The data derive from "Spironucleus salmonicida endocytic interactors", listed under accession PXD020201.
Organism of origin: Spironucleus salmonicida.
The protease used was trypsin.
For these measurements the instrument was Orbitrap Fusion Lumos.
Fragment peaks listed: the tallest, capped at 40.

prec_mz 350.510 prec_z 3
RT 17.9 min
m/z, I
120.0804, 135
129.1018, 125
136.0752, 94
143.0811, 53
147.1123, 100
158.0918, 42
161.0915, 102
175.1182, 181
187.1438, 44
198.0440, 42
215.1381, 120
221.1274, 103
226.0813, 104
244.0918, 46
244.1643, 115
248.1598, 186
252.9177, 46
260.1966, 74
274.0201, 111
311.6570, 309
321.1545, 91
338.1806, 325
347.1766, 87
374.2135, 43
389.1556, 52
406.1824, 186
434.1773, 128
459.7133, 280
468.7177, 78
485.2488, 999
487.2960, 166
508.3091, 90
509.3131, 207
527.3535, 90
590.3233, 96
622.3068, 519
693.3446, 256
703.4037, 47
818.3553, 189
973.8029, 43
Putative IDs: {"LENAHFYR": "99%"}
PTMs: none | Chemical formula: C48H68N14O13 | Share of listed intensity explained: 60% | Protein: Dynein heavy chain (SS50377_15593, V6LJN2) | Residues: 163-170 | Species: Spironucleus salmonicida | Precursor neutral mass: 1048.508 Da | Order taken from the database: E2-N3
Fragment matches:
120.0804: imm F
136.0752: imm Y
158.0918: y1-NH3
175.1182: y1
215.1381: a2
226.0813: internal EN-H2O
244.0918: internal EN
311.6570: y4++
321.1545: y2-NH3
338.1806: y2
347.1766: y5++
459.7133: y7-H2O++
468.7177: y7++
485.2488: y3
622.3068: y4
693.3446: y5